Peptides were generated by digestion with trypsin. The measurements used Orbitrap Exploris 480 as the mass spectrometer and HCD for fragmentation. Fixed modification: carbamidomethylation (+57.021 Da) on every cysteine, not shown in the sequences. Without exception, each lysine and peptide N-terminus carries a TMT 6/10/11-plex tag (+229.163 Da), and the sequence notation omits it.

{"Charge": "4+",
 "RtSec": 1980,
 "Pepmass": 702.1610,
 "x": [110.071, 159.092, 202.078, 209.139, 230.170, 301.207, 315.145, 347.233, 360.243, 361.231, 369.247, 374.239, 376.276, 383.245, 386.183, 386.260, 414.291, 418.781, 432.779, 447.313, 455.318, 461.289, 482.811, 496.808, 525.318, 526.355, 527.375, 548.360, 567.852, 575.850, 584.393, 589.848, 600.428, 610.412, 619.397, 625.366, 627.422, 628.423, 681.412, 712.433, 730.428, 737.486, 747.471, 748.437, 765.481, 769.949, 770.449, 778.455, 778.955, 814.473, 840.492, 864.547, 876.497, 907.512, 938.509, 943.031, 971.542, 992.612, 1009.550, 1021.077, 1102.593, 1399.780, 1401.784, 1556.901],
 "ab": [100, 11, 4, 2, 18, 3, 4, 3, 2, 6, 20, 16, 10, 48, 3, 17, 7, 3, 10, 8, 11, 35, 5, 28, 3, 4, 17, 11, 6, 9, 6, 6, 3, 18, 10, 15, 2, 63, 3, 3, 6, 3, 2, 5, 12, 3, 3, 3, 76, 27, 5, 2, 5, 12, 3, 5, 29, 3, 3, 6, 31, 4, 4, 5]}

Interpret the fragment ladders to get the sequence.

The precursor is at m/z 702.1610, its charge is 4+, and its neutral mass is 2804.615 Da.

y series, read from the C-terminus, starting from water plus a proton (19.018):
y1 376.276: +357.258 = K(+229.16)
y2 447.313: +71.037 = A
y3 548.360: +101.047 = T
y4 619.397: +71.037 = A
y5 748.437: +129.040 = E
y6 876.497: +128.060 = Q
y8 1102.593: +226.096 = a gap consistent with E + P
y10 1556.901: +454.308 = a gap consistent with K(+229.16) + P
From the final y ion to the full peptide (MH+): 1248.72 = a stretch of undetermined residues

From the N-terminus, the b series, with one proton (1.007) as its origin:
b1 301.207: +300.200 = A with the terminal +229.16
b2 414.291: +113.084 = L/I
b3 527.375: +113.084 = L/I
b4 628.423: +101.048 = T
b5 765.481: +137.058 = H
b6 864.547: +99.066 = V
b? 992.612: +128.065 = a gap consistent with Q, or A + G

From b 992.612, y 1556.901 and the neutral mass: 257.12 = a gap consistent with A + W, or E + Q

Sequence with mass gaps: ALLTHV[128.065 Da][257.12 Da][454.308 Da][226.096 Da]QEATAK. Leu and Ile weigh the same, so both are written L.

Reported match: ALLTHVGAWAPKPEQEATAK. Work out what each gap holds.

GA accounts for the 128.065 gap (calc. 128.059).
WA accounts for the 257.12 gap (calc. 257.116).
PK[+229.1629] accounts for the 454.308 gap (calc. 454.311).
PE accounts for the 226.096 gap (calc. 226.095).
Whole peptide: calculated 2804.616 Da, measured 2804.615.

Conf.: very high
Labelled peaks: H immonium 110.071; W immonium 159.092; cleaved tag 230.170; b1 301.207; int. GAW 315.145; b5-H2O^2+ 374.239; y1 376.276; b5^2+ 383.245; int. GAWA 386.183; b2 414.291; b6^2+ 432.779; y2 447.313; int. PK 455.318; b7^2+ 461.289; b8^2+ 496.808; int. APK 526.355; b3 527.375; y3 548.360; b9^2+ 589.848; a4 600.428; b4-H2O 610.412; y4 619.397; b10^2+ 625.366; b4 628.423; int. PKPE 681.412; int. WAPK 712.433; y9^2+ 730.428; a5 737.486; b5-H2O 747.471; y5 748.437; b5 765.481; y10-H2O^2+ 769.949; y10-NH3^2+ 770.449; y10^2+ 778.955; y11^2+ 814.473; b6 864.547; y6 876.497; y12^2+ 907.512; int. PKPEQE 938.509; y13^2+ 943.031; y14^2+ 971.542; b8 992.612; y15^2+ 1021.077; y8 1102.593; y10 1556.901